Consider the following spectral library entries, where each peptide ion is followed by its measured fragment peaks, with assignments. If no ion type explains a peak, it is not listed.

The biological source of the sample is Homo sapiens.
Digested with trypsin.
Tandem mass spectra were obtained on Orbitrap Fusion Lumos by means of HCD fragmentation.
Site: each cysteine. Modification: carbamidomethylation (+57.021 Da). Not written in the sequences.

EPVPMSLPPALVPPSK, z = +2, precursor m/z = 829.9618
(129.102,10) <y1-H2O>
(130.086,4) <y1-NH3>
(147.113,9) <y1>
(199.108,11) <a2>
(209.092,12) <b2-H2O>
(227.103,11) <b2>
(234.145,2) <y2>
(266.150,5) <int. PPA>
(282.181,2) <int. PAL>
(298.120,18) <int. PMS-H2O>
(308.160,4) <b3-H2O>
(316.132,21) <int. PMS>
(326.173,5) <b3>
(331.198,11) <y3>
(379.235,15) <int. LPPA>
(405.213,14) <b4-H2O>
(410.241,6) <y4-H2O>
(428.250,100) <y4>
(453.278,5) <y9++>
(478.303,39) <int. PPALV>
(526.270,3) <int. PMSLP>
(527.323,5) <y5>
(536.251,4) <b5-H2O>
(623.292,3) <b6-H2O>
(754.379,2) <b7>
(905.546,51) <y9>
(1018.630,2) <y10>
(1105.663,7) <y11>
(1333.759,11) <y13>
Match probability: 99%

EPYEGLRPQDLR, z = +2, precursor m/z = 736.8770
(112.087,4) <imm R-NH3>
(136.076,21) <imm Y>
(157.108,2) <y1-H2O>
(158.092,4) <y1-NH3>
(175.119,27) <y1>
(199.108,3) <a2>
(209.092,3) <b2-H2O>
(226.119,1) <int. PQ>
(227.104,1) <b2>
(233.127,3) <int. PY-CO>
(261.123,1) <int. PY>
(265.117,1) <int. YE-CO>
(271.177,5) <y2-NH3>
(288.203,100) <y2>
(293.114,3) <int. YE>
(341.145,2) <int. PQD>
(350.135,5) <int. YEG>
(372.153,2) <b3-H2O>
(403.230,1) <y3>
(477.778,6) <y8++>
(501.198,1) <b4-H2O>
(558.215,3) <b5-H2O>
(611.317,2) <y5-NH3>
(628.341,11) <y5>
(663.842,2) <y11-NH3++>
(672.357,20) <y11++>
(716.373,1) <int. PYEGLR>
(727.873,15) <prec-H2O++>
(767.415,4) <y6-NH3>
(827.400,3) <b7-H2O>
(845.417,3) <b7>
(880.495,1) <y7-NH3>
(937.523,8) <y8-NH3>
(1066.566,4) <y9-NH3>
(1070.524,2) <b9>
(1167.544,13) <b10-H2O>
(1185.554,49) <b10>
(1229.627,4) <y10-NH3>
Match probability: 99%

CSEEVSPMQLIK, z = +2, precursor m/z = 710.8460
(129.102,40) <y1-H2O>
(130.086,25) <y1-NH3>
(133.043,78) <a1>
(147.113,63) <y1>
(220.075,66) <a2>
(230.059,29) <b2-H2O>
(248.070,54) <b2>
(260.197,18) <y2>
(298.141,12) <int. EVS-H2O>
(316.153,11) <int. EVS>
(346.123,18) <int. SEE>
(357.159,62) <int. PMQ>
(359.103,49) <b3-H2O>
(373.282,18) <y3>
(377.113,59) <b3>
(444.190,28) <int. SPMQ>
(445.192,29) <int. SEEV>
(470.243,38) <int. PMQL>
(478.162,11) <a4>
(484.315,10) <y4-NH3>
(488.145,14) <b4-H2O>
(501.343,20) <y4>
(506.152,35) <b4>
(583.330,14) <int. PMQLI>
(729.433,75) <y6>
(816.466,100) <y7>
(915.539,45) <y8>
(1026.567,9) <y9-H2O>
(1044.573,25) <y9>
(1173.615,27) <y10>
(1260.656,10) <y11>
Match probability: 99%

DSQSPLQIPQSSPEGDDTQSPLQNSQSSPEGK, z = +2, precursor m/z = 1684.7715
(183.149,8) <int. PL-CO>
(185.094,3) <int. SP>
(204.135,9) <y2>
(211.145,9) <int. PL>
(216.100,4) <int. SQ>
(227.103,5) <int. PE>
(242.150,6) <int. LQ>
(298.177,4) <int. SPL>
(313.111,4) <b3-H2O>
(313.152,4) <int. QSP>
(331.126,5) <b3>
(339.203,100) <int. PLQ>
(400.143,5) <b4-H2O>
(418.158,23) <b4>
(426.239,23) <int. QSPL>
(430.229,53) <y4>
(452.286,23) <int. PLQI>
(497.196,4) <b5-H2O>
(515.213,6) <b5>
(517.263,15) <y5>
(604.295,24) <y6>
(610.285,7) <b6-H2O>
(628.296,14) <b6>
(715.327,7) <y7-NH3>
(732.352,7) <y7>
(738.348,22) <b7-H2O>
(739.334,19) <b7-NH3>
(756.355,43) <b7>
(819.382,28) <y8>
(851.428,38) <b8-H2O>
(852.419,29) <b8-NH3>
(869.435,67) <b8>
(916.395,5) <y9-NH3>
(933.422,31) <y9>
(1044.463,8) <y10-NH3>
(1061.502,15) <y10>
(1174.593,4) <y11>
(1250.561,18) <y24++>
(1254.594,8) <y12-NH3>
(1271.626,53) <y12>
(1307.116,6) <y25++>
(1358.652,25) <y13>
(1569.749,4) <y15-H2O>
(1587.776,13) <y15>
(1702.791,7) <y16>
(2100.932,12) <y20>
(2500.106,16) <y24>
Match probability: 99%

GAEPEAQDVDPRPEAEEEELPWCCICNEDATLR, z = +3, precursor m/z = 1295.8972
(129.066,16) <b2>
(159.092,6) <imm W>
(175.120,21) <y1>
(258.108,7) <b3>
(288.202,9) <y2>
(298.139,19) <int. AEP>
(389.249,7) <y3>
(426.199,16) <int. PEAQ>
(444.167,13) <int. PWC>
(460.288,29) <y4>
(541.225,18) <int. PEAQD>
(555.237,8) <b6>
(575.314,12) <y5>
(640.292,4) <int. PEAQDV>
(680.333,6) <int. PRPEAE>
(683.303,5) <b7>
(818.402,14) <y7>
(847.857,33) <y13++>
(960.409,4) <y8-H2O>
(978.433,34) <y8>
(1091.516,16) <y9>
(1251.547,24) <y10>
(1411.588,26) <y11>
(1412.587,27) <y11 isotope>
(1429.111,8) <y23-NH3++>
(1429.619,15) <y23-NH3++ isotope>
(1437.629,37) <y23++>
(1438.122,100) <y23++ isotope>
(1597.669,7) <y12>
(1598.661,10) <y12 isotope>
(1694.725,40) <y13>
Match probability: 99%

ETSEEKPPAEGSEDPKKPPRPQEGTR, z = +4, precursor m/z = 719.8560
(175.121,4) <y1>
(189.088,4) <int. TS>
(199.072,5) <int. SE-H2O>
(203.103,8) <a2>
(213.087,9) <b2-H2O>
(217.082,6) <int. SE>
(226.155,7) <int. KP>
(231.097,5) <b2>
(333.188,6) <y3>
(346.124,7) <int. SEE>
(354.251,5) <int. PKK>
(429.158,4) <b4-H2O>
(464.266,22) <y12+++>
(464.601,30) <y12+++ isotope>
(510.758,4) <y9-NH3++>
(519.278,49) <y9++>
(558.198,4) <b5-H2O>
(571.264,4) <b16+++>
(583.325,25) <y10++>
(647.377,8) <y11++>
(647.879,8) <y11++ isotope>
(687.373,4) <y12-NH3++>
(692.685,17) <y19+++>
(695.898,70) <y12++>
(715.356,18) <prec-H2O++++>
(715.598,15) <prec-NH3++++>
(725.037,100) <y20+++>
(753.410,6) <y13++>
(767.743,7) <y21+++>
(882.774,7) <y24+++>
(889.967,10) <y16++>
(990.008,9) <y18++>
(1038.530,14) <y19++>
(1087.056,9) <y20++>
Match probability: 99%